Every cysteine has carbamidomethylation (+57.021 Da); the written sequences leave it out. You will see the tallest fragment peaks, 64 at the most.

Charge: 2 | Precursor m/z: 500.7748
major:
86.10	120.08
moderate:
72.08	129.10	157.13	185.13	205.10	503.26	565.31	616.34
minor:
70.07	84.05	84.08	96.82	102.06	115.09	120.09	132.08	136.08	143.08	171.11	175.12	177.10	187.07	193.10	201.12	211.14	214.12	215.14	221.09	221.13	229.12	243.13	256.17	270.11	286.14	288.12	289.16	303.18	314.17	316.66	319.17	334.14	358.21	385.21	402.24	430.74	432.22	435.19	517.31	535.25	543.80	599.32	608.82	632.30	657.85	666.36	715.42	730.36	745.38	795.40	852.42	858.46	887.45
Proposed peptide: AALELAEQR
P(correct): 0.99
Next best: none found
Molecular formula: C42H73N13O15
Matched intensity: 31%
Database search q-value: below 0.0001
Protein: Small ribosomal subunit protein uS4 (rpsD, P0A7W0)
Species: Escherichia coli
Annotated peaks: {"Imm-E-H2O": 84.05, "Imm-L/I": 86.10, "Imm-E": 102.06, "a2": 115.09, "b2": 143.08, "y1": 175.12, "b3": 256.17, "y2": 303.18, "internal-ALE": 314.17, "b4": 385.21, "y3": 432.22, "y4": 503.26, "y5-NH3": 599.32, "y5": 616.34, "y6": 745.38, "y7": 858.46}
Probable second peptide in the scan: FGETYINR (2+), giving b2 205.10, y2 289.16, b3 334.14, y3 402.24, b4 435.19, y4 565.31, y5 666.36, y6 795.40, y7 852.42

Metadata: This one is from Escherichia coli. Sample details: strain: K-12; material: cell pellet; medium: M9 minimal medium with glucose. Protein digestion was performed with trypsin. Setup: Q Exactive Plus, HCD.